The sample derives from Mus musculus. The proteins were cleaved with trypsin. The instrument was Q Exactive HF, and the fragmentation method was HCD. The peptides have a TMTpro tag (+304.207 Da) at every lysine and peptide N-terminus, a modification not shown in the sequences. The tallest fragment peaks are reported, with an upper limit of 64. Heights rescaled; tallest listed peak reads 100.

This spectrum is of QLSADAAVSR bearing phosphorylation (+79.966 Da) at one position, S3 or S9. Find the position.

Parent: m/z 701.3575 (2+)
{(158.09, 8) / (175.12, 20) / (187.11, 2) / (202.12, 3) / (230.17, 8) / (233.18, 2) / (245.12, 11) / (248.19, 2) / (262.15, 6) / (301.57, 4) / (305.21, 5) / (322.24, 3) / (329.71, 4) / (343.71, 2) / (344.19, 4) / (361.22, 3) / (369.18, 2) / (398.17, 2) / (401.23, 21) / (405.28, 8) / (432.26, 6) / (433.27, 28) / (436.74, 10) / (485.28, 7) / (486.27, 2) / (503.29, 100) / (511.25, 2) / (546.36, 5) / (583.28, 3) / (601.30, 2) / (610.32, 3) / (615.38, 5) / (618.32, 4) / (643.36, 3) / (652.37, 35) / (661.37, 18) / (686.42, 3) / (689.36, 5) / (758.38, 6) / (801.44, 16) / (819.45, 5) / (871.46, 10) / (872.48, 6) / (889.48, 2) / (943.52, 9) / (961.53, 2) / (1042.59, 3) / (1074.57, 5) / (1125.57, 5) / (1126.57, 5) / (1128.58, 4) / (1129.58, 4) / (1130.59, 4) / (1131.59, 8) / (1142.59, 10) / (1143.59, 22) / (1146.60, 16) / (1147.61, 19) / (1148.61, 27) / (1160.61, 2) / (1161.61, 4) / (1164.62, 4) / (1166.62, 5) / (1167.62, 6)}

S3 accounts for y2 at 262.15, y4 at 432.26 and y5 at 503.29, which S9 cannot do. Modification site S3, peptide QLS[+79.9663]ADAAVSR.

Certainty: high, 99%
Labelled peaks:
- 175.12: y1
- 262.15: y2
- 361.22: y3
- 432.26: y4
- 503.29: y5
- 618.32: y6
- 689.36: y7
- 433.27: b1
- 546.36: b2
- 158.09: y1-NH3
- 245.12: y2-NH3
- 344.19: y3-NH3
- 485.28: y5-H2O
- 486.27: y5-NH3
- 601.30: y6-NH3
- 758.38: y8-H3PO4
- 871.46: y9-H3PO4
- 615.38: b3-H3PO4
- 686.42: b4-H3PO4
- 801.44: b5-H3PO4
- 872.48: b6-H3PO4
- 943.52: b7-H3PO4
- 1042.59: b8-H3PO4
- 405.28: a1
- 652.37: precursor-H3PO4++
- 187.11: internal-VS
- 305.21: intact tag